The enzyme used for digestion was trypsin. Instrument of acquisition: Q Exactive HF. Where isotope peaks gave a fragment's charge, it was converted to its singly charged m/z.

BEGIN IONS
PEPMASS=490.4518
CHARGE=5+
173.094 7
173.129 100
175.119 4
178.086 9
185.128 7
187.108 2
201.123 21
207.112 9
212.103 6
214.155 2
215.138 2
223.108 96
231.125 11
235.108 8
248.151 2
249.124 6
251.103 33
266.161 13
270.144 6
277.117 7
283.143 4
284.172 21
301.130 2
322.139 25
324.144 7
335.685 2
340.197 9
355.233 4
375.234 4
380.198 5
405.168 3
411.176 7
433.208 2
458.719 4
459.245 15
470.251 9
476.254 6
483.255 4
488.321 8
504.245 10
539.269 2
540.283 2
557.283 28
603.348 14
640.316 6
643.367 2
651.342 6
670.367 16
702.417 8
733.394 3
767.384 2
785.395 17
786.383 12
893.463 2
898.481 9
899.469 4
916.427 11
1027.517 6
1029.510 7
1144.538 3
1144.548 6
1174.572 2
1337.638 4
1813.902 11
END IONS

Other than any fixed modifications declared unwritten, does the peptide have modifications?
No modification to report.

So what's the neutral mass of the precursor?
2447.223 Da, which is the difference m/z − 1.00728 multiplied by 5.

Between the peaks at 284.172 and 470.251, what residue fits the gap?
The residue matching the gap of 186.079 is tryptophan (W), residue mass 186.079.

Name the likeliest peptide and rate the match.
TVSYALPNKHYFEIDLSWHK (prob. 99%)

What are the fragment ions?
m/z 173.13: a2+
m/z 557.28: y4+
m/z 322.14: internal-SYA
m/z 201.12: b2+
m/z 284.17: y2+
m/z 785.40: y6+
m/z 670.37: y5+
m/z 266.16: y2-H2O+
m/z 1813.90: y14+
m/z 504.25: b5-H2O+
m/z 898.48: y7+
m/z 340.20: internal-PNK
m/z 470.25: y3+
m/z 411.18: internal-SWH
m/z 1027.52: y8+
m/z 640.32: internal-PNKHY
m/z 270.14: b3-H2O+
m/z 767.38: y6-H2O+
m/z 335.69: y5++
m/z 539.27: y4-H2O+
m/z 433.21: b4-H2O+

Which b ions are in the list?
b2.

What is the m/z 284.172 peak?
At m/z 284.172: y2+, corresponding to the last 2 residues (HK), charge 1+.